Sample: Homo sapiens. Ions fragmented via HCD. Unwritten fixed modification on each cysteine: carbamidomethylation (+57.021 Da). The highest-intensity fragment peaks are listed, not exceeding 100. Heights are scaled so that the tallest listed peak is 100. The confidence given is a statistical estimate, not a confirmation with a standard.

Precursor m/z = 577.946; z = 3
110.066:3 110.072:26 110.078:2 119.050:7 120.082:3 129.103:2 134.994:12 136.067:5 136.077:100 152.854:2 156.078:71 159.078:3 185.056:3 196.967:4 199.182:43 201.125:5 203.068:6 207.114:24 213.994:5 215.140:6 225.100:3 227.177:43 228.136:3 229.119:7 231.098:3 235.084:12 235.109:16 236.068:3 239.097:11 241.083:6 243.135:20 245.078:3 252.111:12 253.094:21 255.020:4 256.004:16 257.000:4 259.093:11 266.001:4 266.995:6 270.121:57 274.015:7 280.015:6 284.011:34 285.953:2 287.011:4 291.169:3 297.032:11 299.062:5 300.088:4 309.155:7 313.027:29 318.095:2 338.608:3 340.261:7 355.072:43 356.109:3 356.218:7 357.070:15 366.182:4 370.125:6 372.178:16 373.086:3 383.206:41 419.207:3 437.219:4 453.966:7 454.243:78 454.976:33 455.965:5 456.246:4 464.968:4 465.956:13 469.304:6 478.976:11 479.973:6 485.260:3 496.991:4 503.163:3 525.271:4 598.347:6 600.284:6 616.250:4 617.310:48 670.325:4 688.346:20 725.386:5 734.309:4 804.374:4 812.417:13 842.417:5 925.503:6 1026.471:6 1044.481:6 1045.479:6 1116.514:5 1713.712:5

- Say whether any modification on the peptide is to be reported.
  No modifications to list.

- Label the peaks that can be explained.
  immonium Y = 136.077 | y4 = 454.243 | y1 = 156.078 | y2 = 270.121 | y5 = 617.310 | b2 = 227.177 | a2 = 199.182 | y3 = 383.206 | immonium H = 110.072 | int(AY-CO) = 207.114 | y2-NH3 = 253.094 | int(LE) = 243.135 | y6 = 688.346 | int(LEE) = 372.178 | int(AY) = 235.109 | y2-H2O = 252.111 | int(EE) = 259.093 | int(LLE) = 356.218 | y5++ = 309.155 | b3 = 340.261 | b4 = 469.304 | b9 isotope = 1045.479 | int(DS) = 203.068 | int(LE-CO) = 215.140 | b9 = 1044.481 | int(EE-H2O) = 241.083 | b5 = 598.347 | b9-H2O = 1026.471 | y5-NH3 = 600.284 | b7 = 842.417 | y4-NH3 = 437.219 | y3-NH3 = 366.182 | int(LLEE) = 485.260 | int(EEED) = 503.163 | int(DS-H2O) = 185.056 | int(EE-CO) = 231.098 | int(ED) = 245.078 | int(LN) = 228.136 | int(DSD) = 318.095

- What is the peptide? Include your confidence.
  LLLEEEDSDAYALNH
Estimated confidence: 0.99
Alternatives: nothing close